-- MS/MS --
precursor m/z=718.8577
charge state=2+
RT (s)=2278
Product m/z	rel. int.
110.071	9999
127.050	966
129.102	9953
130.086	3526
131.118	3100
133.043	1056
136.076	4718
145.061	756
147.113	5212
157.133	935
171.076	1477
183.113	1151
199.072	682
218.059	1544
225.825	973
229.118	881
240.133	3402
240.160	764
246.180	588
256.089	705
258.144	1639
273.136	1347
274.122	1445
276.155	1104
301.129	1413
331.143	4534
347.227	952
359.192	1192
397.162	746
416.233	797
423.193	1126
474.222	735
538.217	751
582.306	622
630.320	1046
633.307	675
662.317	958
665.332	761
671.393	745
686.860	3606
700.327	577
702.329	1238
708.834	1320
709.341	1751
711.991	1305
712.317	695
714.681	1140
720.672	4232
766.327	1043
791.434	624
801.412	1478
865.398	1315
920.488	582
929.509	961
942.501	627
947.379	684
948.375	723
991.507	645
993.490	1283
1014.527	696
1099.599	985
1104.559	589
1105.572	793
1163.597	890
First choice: LC(cam)GLKVEVDM(ox)EK
Certainty: almost certain
Modifications: carbamidomethylation on C2 and oxidation on M10
Chemical formula: C60H105N15O21S2
Theoretical neutral mass: 1435.7051 Da
Intensity explained: 45%
Bonds covered: 10 of 11
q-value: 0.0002
Protein's organism: Homo sapiens
Matched peaks:
- y1 +K, 147.11
- y2 +E, 276.16
- y3 +M(ox), 423.19
- y4 +D, 538.22
- y6 +EV, 766.33
- y7 +V, 865.40
- y8 +K, 993.49
- y10 +GL, 1163.60
- y10^2, 582.31
- y11^2 +C(cam), 662.32
- b2 +LC(cam), 274.12
- b3 +G, 331.14
- b6 +LKV, 671.39
- b9 +EVD, 1014.53
- y1-H2O, 129.10
- y1-NH3, 130.09
- y2-H2O, 258.14
- y3-CH4SO, 359.19
- y4-CH4SO, 474.22
- y6-CH4SO, 702.33
- y10-CH4SO, 1099.60
- y11-CH4SO^2, 630.32
- parent-CH4SO^2, 686.86
- C(cam) immonium, 133.04

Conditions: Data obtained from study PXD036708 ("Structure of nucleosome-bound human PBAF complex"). The sample under study is from Homo sapiens. Conditions of this sample: strain: Expi293F; material: purified recombinant PBAF complex bound to acetylated nucleosome; treatment: DSS cross-linking with ADP-BeF3. Enzyme used for proteolysis: trypsin. MS instrument: Q Exactive | fragmentation: HCD.